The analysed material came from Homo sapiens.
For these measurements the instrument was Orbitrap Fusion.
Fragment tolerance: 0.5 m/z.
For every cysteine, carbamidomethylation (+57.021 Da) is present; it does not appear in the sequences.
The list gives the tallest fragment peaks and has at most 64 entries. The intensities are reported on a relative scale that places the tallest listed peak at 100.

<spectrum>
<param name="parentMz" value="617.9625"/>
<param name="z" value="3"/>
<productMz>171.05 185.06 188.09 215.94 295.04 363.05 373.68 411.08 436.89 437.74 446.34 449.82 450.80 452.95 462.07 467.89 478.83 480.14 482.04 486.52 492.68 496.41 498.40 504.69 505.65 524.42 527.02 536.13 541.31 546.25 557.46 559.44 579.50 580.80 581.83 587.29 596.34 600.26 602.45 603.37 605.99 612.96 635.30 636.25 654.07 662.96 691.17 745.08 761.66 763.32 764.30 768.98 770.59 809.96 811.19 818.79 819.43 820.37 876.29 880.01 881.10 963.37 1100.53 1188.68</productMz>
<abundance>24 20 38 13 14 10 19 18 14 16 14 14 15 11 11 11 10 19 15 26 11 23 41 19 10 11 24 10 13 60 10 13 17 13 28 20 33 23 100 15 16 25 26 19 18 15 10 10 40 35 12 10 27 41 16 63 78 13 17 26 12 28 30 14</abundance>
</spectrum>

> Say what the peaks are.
{"y1": 185.06, "y3": 411.08, "y4": 498.40, "y5": 635.30, "y6": 763.32, "y7": 876.29, "y8": 963.37, "y9": 1100.53, "y11++": 662.96, "y13++": 770.59, "y14++": 818.79, "y14+++": 546.25, "y14-H2O++": 809.96, "b11-H2O++": 600.26, "a2": 188.09, "y6 iso1": 764.30}

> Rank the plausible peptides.
NTPSQHSHSIQHSPER(+10.01)
Match confidence: very strong

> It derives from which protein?
Bcl-2-associated transcription factor 1 (BCLAF1, Q9NYF8), residues 256 to 271.

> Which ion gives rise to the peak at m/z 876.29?
At m/z 876.29 the ion is y7, which denotes the last 7 residues (IQHSPER), charge 1+.

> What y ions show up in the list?
y1, y3, y4, y5, y6, y7, y8, y9, y11, y13 and y14.